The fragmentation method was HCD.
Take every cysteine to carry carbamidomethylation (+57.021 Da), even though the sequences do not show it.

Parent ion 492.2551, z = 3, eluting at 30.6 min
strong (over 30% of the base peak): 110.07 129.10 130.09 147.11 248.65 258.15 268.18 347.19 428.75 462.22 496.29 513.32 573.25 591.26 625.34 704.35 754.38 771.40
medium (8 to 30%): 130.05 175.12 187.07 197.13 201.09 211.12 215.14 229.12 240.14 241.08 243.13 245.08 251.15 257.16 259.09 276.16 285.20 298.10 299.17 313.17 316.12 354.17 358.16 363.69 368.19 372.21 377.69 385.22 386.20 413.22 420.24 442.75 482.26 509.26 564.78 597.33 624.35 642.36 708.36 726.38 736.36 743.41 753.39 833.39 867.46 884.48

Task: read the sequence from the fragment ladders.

The precursor sits at m/z 492.2551 with charge 3+, so the neutral mass is 1473.743 Da.

y fragments, read from the C-terminus, starting with one water and one proton (19.018):
y1 147.11: +128.09 = K
y2 276.16: +129.05 = E
y3 347.19: +71.03 = A
y4 462.22: +115.03 = D
y5 591.26: +129.04 = E
y6 704.35: +113.09 = L/I
y7 833.39: +129.04 = E
Delta mass, final y ion to intact peptide (MH+): 641.36 = a gap (residues unknown)

b series read N-terminus first; origin at a proton (1.007):
b2 285.20: +284.19 = tentatively K + R, order unknown
b4 513.32: +228.12 = tentatively D + L/I, or E + V, order unknown
b5 642.36: +129.04 = E
b6 771.40: +129.04 = E
b7 884.48: +113.08 = L/I

Result: (284.19 Da)(228.12 Da)EELEDAEK, incomplete where a mass is shown. Leu and Ile weigh the same, so both are written L.

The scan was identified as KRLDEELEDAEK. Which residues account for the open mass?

KR weighs 284.196, for the gap of 284.19.
LD weighs 228.111, for the gap of 228.12.
The whole peptide comes to 1473.731 Da, against 1473.743 measured.

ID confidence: good, 90%
Fragment annotation:
y1-H2O	129.10
y1-NH3	130.09
y1	147.11
int(DA)	187.07
int(AE)	201.09
int(EL-CO)	215.14
int(LD)	229.12
int(EE-H2O)	241.08
int(EL)	243.13
int(DE)	245.08
b4-NH3++	248.65
b4++	257.16
y2-H2O	258.15
int(EE)	259.09
b2-NH3	268.18
y2	276.16
b2	285.20
int(EDA-H2O)	298.10
b5-NH3++	313.17
int(EDA)	316.12
y3	347.19
int(LDE)	358.16
b6-NH3++	377.69
int(RLD)	385.22
b7++	442.75
y4	462.22
b4-NH3	496.29
b4	513.32
b9++	564.78
y5-H2O	573.25
y5	591.26
b5-H2O	624.35
b5-NH3	625.34
b5	642.36
y6	704.35
a6	743.41
b6-H2O	753.39
b6-NH3	754.38
b6	771.40
y7	833.39
b7-NH3	867.46
b7	884.48